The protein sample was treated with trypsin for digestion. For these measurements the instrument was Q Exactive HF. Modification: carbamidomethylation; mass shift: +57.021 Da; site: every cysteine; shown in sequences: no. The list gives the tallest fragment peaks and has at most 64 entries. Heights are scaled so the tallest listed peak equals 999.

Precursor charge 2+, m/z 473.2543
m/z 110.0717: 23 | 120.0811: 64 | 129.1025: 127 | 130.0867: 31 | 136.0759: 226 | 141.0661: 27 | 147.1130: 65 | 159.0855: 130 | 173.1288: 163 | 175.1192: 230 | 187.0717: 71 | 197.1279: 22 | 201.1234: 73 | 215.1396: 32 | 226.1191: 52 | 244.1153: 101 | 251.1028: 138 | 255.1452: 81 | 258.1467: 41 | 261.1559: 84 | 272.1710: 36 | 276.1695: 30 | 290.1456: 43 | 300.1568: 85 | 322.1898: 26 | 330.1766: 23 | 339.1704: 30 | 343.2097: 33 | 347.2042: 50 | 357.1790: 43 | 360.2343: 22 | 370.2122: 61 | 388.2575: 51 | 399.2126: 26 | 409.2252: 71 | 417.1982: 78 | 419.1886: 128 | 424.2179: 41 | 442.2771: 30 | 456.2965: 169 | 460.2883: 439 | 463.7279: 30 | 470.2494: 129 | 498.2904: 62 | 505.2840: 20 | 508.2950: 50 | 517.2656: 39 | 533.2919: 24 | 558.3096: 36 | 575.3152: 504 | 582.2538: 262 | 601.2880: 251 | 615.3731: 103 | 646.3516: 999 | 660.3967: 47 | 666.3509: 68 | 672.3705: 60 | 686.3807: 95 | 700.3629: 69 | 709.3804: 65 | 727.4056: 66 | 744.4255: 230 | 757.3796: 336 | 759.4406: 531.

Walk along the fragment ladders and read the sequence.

Neutral precursor mass: 944.494 Da, from m/z 473.2543 at charge 2+.

Here is the y series, read from the C-terminus and starting from water plus a proton (19.018):
y1 175.1192: +156.1014 = R
y2 276.1695: +101.0503 = T
y3 347.2042: +71.0347 = A
y4 460.2883: +113.0841 = L/I
y5 575.3152: +115.0269 = D
y6 646.3516: +71.0364 = A
y7 759.4406: +113.0890 = L/I
Spacing between the final y ion and MH+: 186.06 = possibly W, or A + D, or E + G

Beginning at a proton (1.007), read the b ions from the N-terminus:
b? 187.0717: +186.0644 = possibly W, or A + D, or E + G
b? 300.1568: +113.0851 = L/I

From these steps alone: (186.0644 Da)LADLATR. I and L are not distinguished.

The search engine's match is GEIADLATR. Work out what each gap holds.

- GE: calculated 186.064, observed 186.0644
The whole peptide comes to 944.493 Da, against 944.494 measured.

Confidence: 99%
Annotated peaks: y1 at 175.1192, y2 at 276.1695, y3 at 347.2042, y4 at 460.2883, y5 at 575.3152, y6 at 646.3516, y7 at 759.4406, b2 at 187.0717, b3 at 300.1568, y3-17 at 330.1766, y4-18 at 442.2771